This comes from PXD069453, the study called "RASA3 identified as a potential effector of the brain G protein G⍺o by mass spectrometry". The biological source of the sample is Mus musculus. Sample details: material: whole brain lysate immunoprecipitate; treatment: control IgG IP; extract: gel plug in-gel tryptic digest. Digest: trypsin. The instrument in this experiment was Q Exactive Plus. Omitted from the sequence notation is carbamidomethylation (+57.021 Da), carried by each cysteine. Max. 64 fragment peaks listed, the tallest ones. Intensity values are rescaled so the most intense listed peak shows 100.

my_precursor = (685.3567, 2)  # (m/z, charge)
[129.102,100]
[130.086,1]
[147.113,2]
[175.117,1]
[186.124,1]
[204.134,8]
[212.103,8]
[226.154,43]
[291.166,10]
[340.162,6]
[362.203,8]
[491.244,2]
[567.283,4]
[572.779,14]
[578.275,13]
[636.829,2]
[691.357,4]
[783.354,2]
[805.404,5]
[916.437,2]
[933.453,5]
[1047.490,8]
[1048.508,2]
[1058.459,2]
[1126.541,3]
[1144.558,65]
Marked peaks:
y(1)	147.113
y(2)	204.134
y(3)	291.166
y(4)	362.203
y(5)	491.244
y(6)	578.275
y(7)	691.357
y(8)	805.404
y(9)	933.453
y(10)	1047.490
y(11)	1144.558
y(11)(2+)	572.779
y(12)(2+)	636.829
b(2)	226.154
y(1)-H2O	129.102
y(1)-NH3	130.086
y(2)-H2O	186.124
y(9)-NH3	916.437
y(11)-H2O	1126.541
int(PN)	212.103
int(PNQ)	340.162
int(PNQNL)	567.283
What it could be:
1. PKPNQNLSEASGK 0.99
Mods: none | Elemental formula: C57H96N18O21 | Precursor mass error: -0.7 ppm | Matched intensity: 98% | Bond coverage: 12 of 12 | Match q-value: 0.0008 | Protein match: Synaptopodin (Synpo, Q8CC35) | Location: 698-710 | Organism: Mus musculus | Precursor neutral mass: 1368.699 Da